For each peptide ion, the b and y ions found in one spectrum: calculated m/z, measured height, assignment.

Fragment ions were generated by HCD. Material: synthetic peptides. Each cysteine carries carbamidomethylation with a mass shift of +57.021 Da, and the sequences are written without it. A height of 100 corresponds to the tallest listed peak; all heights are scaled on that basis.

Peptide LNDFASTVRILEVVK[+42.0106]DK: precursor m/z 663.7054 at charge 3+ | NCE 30
147.113,7 <y1>|228.134,28 <b2>|262.140,10 <y2>|343.161,27 <b3>|
432.245,17 <y3>|490.230,4 <b4>|531.314,9 <y4>|561.267,1 <b5>|
571.351,4 <y9++>|620.885,6 <y10++>|630.382,8 <y5>|671.409,14 <y11++>|
714.925,60 <y12++>|750.443,100 <y13++>|759.425,12 <y6>|823.977,50 <y14++>|
872.509,9 <y7>|881.491,94 <y15++>|938.512,62 <y16++>

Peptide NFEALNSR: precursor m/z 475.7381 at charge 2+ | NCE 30
175.119,9 <y1>|262.119,20 <b2>|262.151,3 <y2>|376.194,15 <y3>|
391.161,12 <b3>|418.717,3 <y7++>|462.198,2 <b4>|489.278,25 <y4>|
560.315,76 <y5>|689.358,100 <y6>|836.426,10 <y7>

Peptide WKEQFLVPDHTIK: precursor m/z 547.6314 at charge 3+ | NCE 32
147.113,7 <y1>|260.197,2 <y2>|315.182,3 <b2>|355.695,34 <y6++>|
360.179,5 <b5++>|361.245,4 <y3>|405.229,3 <y7++>|416.721,3 <b6++>|
444.224,3 <b3>|498.303,16 <y4>|572.283,3 <b4>|613.330,7 <y5>|
691.349,2 <b11++>|710.383,100 <y6>|719.351,18 <b5>|727.904,2 <y12++>|
809.452,15 <y7>|832.435,20 <b6>|922.536,3 <y8>|931.504,3 <b7>|
1069.604,1 <y9>

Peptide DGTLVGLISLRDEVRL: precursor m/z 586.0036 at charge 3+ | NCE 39
132.102,3 <y1>|173.056,12 <b2>|274.103,37 <b3>|288.203,3 <y2>|
387.187,6 <b4>|387.271,27 <y3>|394.225,2 <y6++>|450.767,2 <y7++>|
486.256,1 <b5>|494.283,9 <y8++>|516.314,11 <y4>|550.825,12 <y9++>|
607.367,8 <y10++>|631.341,5 <y5>|635.878,100 <y11++>|685.412,97 <y12++>|
741.954,20 <y13++>|792.478,4 <y14++>|820.988,2 <y15++>|856.477,3 <b9>|
987.558,1 <y8>

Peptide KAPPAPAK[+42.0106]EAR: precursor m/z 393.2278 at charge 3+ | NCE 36
175.119,40 <y1>|197.626,1 <b4++>|200.139,14 <b2>|246.156,38 <y2>|
273.156,2 <y4++>|297.192,34 <b3>|357.201,28 <y6++>|375.199,32 <y3>|
394.245,8 <b4>|465.282,47 <b5>|545.304,64 <y4>|616.341,100 <y5>|
713.394,67 <y6>|784.431,4 <y7>|881.484,6 <y8>

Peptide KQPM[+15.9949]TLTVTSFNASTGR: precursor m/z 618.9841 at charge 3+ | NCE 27
175.119,8 <y1>|232.140,7 <y2>|257.161,6 <b2>|303.154,3 <y6++>|
333.188,13 <y3>|376.688,7 <y7++>|408.718,15 <b7++>|420.220,50 <y4>|
458.252,8 <b8++>|470.728,9 <y9++>|491.257,56 <y5>|501.249,4 <b4>|
508.776,15 <b9++>|520.262,4 <y10++>|552.292,2 <b10++>|602.297,8 <b5>|
605.300,100 <y6>|715.381,13 <b6>|718.366,8 <b13++>|752.369,57 <y7>|
799.896,3 <y15++>|816.428,26 <b7>|839.401,57 <y8>|915.497,30 <b8>|
940.448,54 <y9>|1016.544,6 <b9>|1039.517,6 <y10>|1103.577,10 <b10>|
1140.564,8 <y11>|1250.645,2 <b11>|1364.688,2 <b12>

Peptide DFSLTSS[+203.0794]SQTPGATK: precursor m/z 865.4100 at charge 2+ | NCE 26
147.113,3 <y1>|248.160,18 <y2>|263.103,18 <b2>|350.135,35 <b3>|
463.219,11 <b4>|473.272,100 <y5>|564.266,23 <b5>|574.320,25 <y6>|
651.298,4 <b6>|702.378,5 <y7>|789.410,27 <y8>|1079.521,14 <y9>|
1166.554,29 <y10>|1267.601,26 <y11>